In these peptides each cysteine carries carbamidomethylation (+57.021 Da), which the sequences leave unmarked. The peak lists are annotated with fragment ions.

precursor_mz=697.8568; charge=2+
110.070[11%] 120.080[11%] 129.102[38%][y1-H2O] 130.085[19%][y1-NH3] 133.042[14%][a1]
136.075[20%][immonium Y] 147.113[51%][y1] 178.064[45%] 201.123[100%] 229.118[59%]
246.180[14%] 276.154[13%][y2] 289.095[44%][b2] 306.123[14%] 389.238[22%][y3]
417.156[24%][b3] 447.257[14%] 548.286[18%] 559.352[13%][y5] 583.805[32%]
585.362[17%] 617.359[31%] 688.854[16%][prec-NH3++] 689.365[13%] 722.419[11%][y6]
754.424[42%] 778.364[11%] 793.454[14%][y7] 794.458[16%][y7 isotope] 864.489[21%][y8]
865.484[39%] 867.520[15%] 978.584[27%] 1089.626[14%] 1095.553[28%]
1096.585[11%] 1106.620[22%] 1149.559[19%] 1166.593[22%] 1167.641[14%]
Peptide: CQQLAAYGILEK selected as M+1 (prob. 80%); CQQ[Deamidated]LAAYGILEK (prob. 10%)
From protein: COP9 signalosome complex subunit 4 (COPS4, Q9BT78)

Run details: The biological source of the sample is Homo sapiens. The peptides result from digestion with trypsin. Fragmentation was done with HCD.